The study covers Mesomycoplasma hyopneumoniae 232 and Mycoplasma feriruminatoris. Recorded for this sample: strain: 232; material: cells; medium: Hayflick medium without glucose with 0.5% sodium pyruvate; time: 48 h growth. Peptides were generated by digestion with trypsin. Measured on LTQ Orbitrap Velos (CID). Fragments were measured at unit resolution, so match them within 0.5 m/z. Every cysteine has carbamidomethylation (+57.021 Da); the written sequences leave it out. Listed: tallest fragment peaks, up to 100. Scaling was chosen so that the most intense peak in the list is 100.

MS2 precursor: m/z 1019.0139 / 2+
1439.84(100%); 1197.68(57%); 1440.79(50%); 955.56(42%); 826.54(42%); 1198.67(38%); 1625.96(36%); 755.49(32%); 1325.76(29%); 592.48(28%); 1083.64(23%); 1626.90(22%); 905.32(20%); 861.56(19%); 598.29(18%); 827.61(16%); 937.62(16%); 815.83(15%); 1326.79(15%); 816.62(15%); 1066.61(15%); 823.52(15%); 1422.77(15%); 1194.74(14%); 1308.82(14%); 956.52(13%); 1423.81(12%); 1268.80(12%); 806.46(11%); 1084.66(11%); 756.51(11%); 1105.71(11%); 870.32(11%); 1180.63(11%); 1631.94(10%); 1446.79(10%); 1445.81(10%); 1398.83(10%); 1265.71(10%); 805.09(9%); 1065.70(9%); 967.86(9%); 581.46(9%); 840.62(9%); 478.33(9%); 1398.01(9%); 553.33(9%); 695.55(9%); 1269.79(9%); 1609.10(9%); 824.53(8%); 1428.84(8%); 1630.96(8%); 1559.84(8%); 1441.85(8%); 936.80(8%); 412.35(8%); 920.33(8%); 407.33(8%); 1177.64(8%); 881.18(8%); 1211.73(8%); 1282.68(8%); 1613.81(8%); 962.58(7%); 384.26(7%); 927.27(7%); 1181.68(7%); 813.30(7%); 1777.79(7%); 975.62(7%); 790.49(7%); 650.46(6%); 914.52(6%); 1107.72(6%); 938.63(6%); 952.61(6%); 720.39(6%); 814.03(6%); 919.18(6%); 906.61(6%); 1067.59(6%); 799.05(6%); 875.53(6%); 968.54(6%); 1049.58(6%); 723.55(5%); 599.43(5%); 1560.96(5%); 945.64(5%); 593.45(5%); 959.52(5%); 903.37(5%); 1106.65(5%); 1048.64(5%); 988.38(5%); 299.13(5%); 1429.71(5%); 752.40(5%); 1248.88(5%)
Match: LANLWNQNQEAYNAFLK
Match confidence: very high, 99%
Molecular formula: C93H137N25O27 | Explained intensity: 70% | Taxon: Mesomycoplasma hyopneumoniae | Precursor neutral mass: 2036.013 Da
Annotation: b3 at 299.13, a4 at 384.26, y3 at 407.33, b4 at 412.35, y4 or y8^2+ at 478.33, b5-NH3 at 581.46, y5 at 592.48, y5 isotope at 593.45, b5 at 598.29, b6-NH3 at 695.55, y12^2+ at 720.39, y6 at 755.49, y6 isotope at 756.51, b7-NH3 at 823.52, b7-NH3 isotope at 824.53, y7 at 826.54, y7 isotope at 827.61, b7 at 840.62, y14^2+ at 870.32, y15^2+ at 927.27, b8-NH3 or y8-H2O at 937.62, y8 at 955.56, y8 isotope at 956.52, y16^2+ at 962.58, y9-H2O or b9-NH3 at 1065.70, y9-NH3 at 1066.61, y9-NH3 isotope at 1067.59, y9 at 1083.64, y9 isotope at 1084.66, y10-NH3 at 1180.63, y10-NH3 isotope at 1181.68, b10-NH3 at 1194.74, y10 at 1197.68, y10 isotope at 1198.67, b10 at 1211.73, b11-NH3 at 1265.71, b11 at 1282.68, y11 at 1325.76, y11 isotope at 1326.79, y12-NH3 at 1422.77, y12-NH3 isotope at 1423.81, y12 at 1439.84, y12 isotope at 1440.79, b12 at 1445.81, b12 isotope at 1446.79, b13 at 1559.84, b13 isotope at 1560.96, b14-NH3 at 1613.81, y13 at 1625.96, y13 isotope at 1626.90, b14 at 1630.96, b15 at 1777.79